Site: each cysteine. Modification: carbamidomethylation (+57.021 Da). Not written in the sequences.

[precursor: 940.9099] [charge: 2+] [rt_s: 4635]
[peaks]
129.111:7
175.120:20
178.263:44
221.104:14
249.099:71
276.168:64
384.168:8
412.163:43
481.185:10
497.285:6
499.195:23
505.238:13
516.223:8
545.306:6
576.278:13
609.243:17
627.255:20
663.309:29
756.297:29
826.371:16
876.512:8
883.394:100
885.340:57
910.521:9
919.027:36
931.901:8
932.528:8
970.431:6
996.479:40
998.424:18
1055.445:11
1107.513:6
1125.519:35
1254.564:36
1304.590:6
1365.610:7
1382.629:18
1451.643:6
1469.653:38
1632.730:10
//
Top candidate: (-17.03)-QHYSQEEIGYSAGGDTR
Match confidence: near certain
Competing matches: none
Modifications: cyclisation to pyroglutamate on the N-terminus | Error: +4.2 ppm | Bond coverage: 13 of 16 | Protein: Lactoylglutathione lyase protein (RHE_CH00791, Q2KC34) | Taxon: Rhizobium etli | Order not fixed by the main ion series: Q1-H2, G13-D15
What each peak is: y1 175.120, a2 221.104, b2 249.099, y2 276.168, a3 384.168, b3 412.163, b4-18 481.185, b4 499.195, y5 505.238, int(HYSQ) 516.223, y6 576.278, b5-18 609.243, b5 627.255, y7 663.309, b6 756.297, y8 826.371, y9 883.394, b7 885.340, precursor-18^2 931.901, a8 970.431, y10 996.479, b8 998.424, b9 1055.445, y11-18 1107.513, y11 1125.519, y12 1254.564, y13 1382.629, y14-18 1451.643, y14 1469.653, y15 1632.730

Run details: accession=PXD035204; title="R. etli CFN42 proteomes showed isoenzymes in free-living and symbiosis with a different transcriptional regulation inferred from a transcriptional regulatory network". Material from Rhizobium etli CFN 42 was analysed. Sample details: strain: CFN42; material: bacteroids from root nodules; setting: symbiosis with Phaseolus vulgaris; time: 18 days post-inoculation. Digest: trypsin. Acquired on LTQ with HCD.